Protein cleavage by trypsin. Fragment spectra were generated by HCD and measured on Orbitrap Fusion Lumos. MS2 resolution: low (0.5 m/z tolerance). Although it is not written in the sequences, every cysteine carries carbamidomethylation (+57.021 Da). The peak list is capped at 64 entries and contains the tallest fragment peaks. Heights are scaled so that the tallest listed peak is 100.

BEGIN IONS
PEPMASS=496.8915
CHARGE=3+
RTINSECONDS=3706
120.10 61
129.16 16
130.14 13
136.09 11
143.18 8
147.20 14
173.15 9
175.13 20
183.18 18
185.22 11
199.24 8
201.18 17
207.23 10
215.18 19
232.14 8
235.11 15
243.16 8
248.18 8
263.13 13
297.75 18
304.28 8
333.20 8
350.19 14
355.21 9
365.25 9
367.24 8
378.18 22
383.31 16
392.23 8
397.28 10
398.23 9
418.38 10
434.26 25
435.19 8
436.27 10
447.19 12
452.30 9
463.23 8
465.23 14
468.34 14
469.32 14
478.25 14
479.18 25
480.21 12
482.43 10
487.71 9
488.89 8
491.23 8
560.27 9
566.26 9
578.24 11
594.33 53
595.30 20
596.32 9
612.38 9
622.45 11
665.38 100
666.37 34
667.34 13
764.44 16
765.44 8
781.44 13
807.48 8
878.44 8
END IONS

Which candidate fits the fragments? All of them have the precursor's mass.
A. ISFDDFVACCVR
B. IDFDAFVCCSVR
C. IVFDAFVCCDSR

Option A, ISFDDFVACCVR. For the b and y ions, the match counts are 10 for A, 2 for B and 2 for C.

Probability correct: 99%
Annotation: 175.13 (y1+) | 434.26 (y3+) | 594.33 (y4+) | 665.38 (y5+) | 764.44 (y6+) | 201.18 (b2+) | 463.23 (b4+) | 578.24 (b5+) | 183.18 (b2-H2O+) | 560.27 (b5-H2O+) | 173.15 (a2+) | 491.23 (parent-H2O+++) | 120.10 (imm(F)) | 435.19 (y3+ isotope) | 595.30 (y4+ isotope) | 666.37 (y5+ isotope) | 765.44 (y6+ isotope)